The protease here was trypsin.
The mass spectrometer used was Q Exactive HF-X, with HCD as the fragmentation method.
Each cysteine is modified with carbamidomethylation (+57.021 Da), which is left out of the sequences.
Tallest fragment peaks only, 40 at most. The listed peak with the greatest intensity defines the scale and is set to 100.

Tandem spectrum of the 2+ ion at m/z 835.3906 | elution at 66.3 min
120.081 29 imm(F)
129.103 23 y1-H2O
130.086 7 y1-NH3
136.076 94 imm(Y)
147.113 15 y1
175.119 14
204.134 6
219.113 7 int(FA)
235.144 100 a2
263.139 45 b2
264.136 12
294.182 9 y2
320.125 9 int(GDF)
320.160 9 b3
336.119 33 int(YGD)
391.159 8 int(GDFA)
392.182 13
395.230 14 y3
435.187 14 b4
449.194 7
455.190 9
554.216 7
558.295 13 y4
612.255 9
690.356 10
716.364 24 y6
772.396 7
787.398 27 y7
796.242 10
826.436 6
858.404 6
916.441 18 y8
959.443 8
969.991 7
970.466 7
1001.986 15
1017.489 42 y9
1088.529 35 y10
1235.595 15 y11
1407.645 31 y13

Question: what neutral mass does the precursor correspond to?
(m/z − 1.00728) × 2 = 1668.767 Da.

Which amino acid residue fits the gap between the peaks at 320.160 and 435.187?
The peaks are 115.027 apart, matching aspartate (D) with residue mass 115.027.

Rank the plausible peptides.
VYGDFATEAGTYTFK
Confidence in the match: 99%

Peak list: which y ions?
y1, y2, y3, y4, y6, y7, y8, y9, y10, y11 and y13.

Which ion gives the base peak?
m/z 235.144 is identified as a2, representing the first 2 residues (VY), charge 1+, minus CO.